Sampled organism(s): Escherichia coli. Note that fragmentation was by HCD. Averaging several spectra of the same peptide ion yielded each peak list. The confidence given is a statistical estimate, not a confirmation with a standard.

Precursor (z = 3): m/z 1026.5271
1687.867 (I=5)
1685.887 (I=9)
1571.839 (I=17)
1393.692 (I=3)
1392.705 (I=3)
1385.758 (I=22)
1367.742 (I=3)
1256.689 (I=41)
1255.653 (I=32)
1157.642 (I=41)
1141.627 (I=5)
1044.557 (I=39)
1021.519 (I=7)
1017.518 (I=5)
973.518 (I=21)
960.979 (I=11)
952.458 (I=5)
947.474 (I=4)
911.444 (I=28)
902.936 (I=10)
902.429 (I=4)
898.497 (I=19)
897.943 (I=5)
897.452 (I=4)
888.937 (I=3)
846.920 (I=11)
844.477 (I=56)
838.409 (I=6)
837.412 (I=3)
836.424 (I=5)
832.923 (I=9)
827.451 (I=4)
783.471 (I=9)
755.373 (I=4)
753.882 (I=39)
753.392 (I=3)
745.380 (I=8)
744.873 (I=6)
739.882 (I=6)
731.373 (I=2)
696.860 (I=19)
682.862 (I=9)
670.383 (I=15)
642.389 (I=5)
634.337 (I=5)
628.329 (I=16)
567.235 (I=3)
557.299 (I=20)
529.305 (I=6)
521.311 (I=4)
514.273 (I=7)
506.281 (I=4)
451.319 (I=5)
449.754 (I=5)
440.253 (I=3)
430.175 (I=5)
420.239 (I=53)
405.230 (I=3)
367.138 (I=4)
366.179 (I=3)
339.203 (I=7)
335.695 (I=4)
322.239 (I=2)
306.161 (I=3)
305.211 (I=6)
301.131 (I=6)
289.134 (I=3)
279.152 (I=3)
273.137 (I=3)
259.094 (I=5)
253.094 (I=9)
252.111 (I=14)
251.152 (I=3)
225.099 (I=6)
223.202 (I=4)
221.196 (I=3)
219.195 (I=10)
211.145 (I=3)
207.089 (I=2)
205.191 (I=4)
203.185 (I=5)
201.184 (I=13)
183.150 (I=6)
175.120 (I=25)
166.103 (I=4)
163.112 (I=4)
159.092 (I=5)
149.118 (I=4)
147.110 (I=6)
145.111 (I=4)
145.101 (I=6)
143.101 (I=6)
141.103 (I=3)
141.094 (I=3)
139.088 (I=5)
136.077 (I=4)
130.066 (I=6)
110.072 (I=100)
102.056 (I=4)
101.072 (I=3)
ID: (+304.21)-DHLLDELDHNWEVLAEPIQTVMR
Est. probability: 99%
Mods: an iTRAQ 8-plex tag on the N-terminus
Theoretical neutral mass: 3076.5595 Da
Matched intensity: 78%
Taxon: Escherichia coli
Order taken from the database: L7-D8, P17-I18
Fragment assignments: 110.072 [immonium H]; 844.477 [y7]; 420.239 [b1]; 1157.642 [y10]; 1044.557 [y9]; 753.882 [b10++]; 1255.653 [b8]; 911.444 [b12++]; 175.120 [y1]; 1385.758 [y12]; 973.518 [y8]; 557.299 [b2]; 898.497 [b5]; 696.860 [b9++]; 1571.839 [y13]; 628.329 [b8++]; 670.383 [b3]; 252.111 [internal-HN]; 960.979 [b13++]; 846.920 [b11++]; 902.936 [b12-NH3++]; 253.094 [internal-DH]; 783.471 [b4]; 1685.887 [y14]; 745.380 [b10-H2O++ 13C]; 514.273 [b6++]; 339.203 [internal-PIQ]; 529.305 [a2]; 305.211 [whole tag]; 183.150 [internal-PI-CO]; 225.099 [internal-DH-CO]; 301.131 [internal-NW]; 744.873 [b10-H2O++]; 838.409 [b11-NH3++]; 634.337 [y5]; 449.754 [b5++]; 952.458 [b13-NH3++]; 430.175 [internal-NWE]; 642.389 [a3]; 1017.518 [b14++]; 159.092 [immonium W]; 367.138 [internal-DHN]; 506.281 [y4]; 902.429 [b12-H2O++]; 827.451 [y7-NH3]; 335.695 [b3++]; 102.056 [immonium E]; 405.230 [y3]; 567.235 [internal-HNWE]; 251.152 [internal-HL]; 1367.742 [y12-H2O]; 289.134 [y2-NH3]; 1392.705 [b9]; 279.152 [b2++]; 366.179 [internal-LDH]; 101.072 [immonium Q]; 273.137 [internal-NW-CO]; 1393.692 [b9 13C]; 306.161 [y2]; 211.145 [internal-PI]; 440.253 [internal-PIQT]